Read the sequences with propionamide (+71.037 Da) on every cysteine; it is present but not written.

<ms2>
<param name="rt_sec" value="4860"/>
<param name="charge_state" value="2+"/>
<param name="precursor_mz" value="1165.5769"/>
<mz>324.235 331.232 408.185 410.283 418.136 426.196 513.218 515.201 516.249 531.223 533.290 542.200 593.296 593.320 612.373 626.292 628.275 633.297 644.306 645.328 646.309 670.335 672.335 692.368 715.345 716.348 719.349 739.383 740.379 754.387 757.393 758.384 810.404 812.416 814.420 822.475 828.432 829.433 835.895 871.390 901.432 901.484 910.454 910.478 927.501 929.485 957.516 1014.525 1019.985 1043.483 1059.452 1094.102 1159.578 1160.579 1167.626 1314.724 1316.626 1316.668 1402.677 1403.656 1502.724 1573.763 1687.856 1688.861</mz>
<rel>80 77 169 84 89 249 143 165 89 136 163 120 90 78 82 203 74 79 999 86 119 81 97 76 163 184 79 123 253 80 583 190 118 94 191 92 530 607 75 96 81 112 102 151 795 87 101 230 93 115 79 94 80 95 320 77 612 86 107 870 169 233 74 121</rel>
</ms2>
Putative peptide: ENCLILAVSPANSDLAN[Deamidated]SDALK, high
Calculated mass: 2329.1471 Da | Intensity explained: 51% | Species: Homo sapiens | Observed mass: 2329.139 Da | Residues the ladder does not order: E1-C3, P10-L15, A16-N17, S18-D19, A20-K22
Assignments: 331.23: y3; 418.14: b3; 531.22: b4; 533.29: y5; 626.29: b5-H2O; 644.31: b5; 719.35: y7; 739.38: b6-H2O; 757.39: b6; 814.42: y8-H2O; 828.43: b7; 927.50: b8; 1014.53: b9; 1316.63: y13; 1403.66: y14; 1502.72: y15; 1573.76: y16

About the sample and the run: The sample was obtained from Homo sapiens. Cortex homogenised, sarkosyl-insoluble fraction isolated by ultracentrifugation, FASP trypsin digestion with acrylamide alkylation, C18 desalting; nanoElute C18 90 min gradient on timsTOF Pro in DDA-PASEF mode. Recorded for this sample: material: cerebral cortex; clinical group: chronic traumatic encephalopathy; extract: sarkosyl-insoluble fraction. The proteins were cleaved with trypsin. Recorded on timsTOF Pro.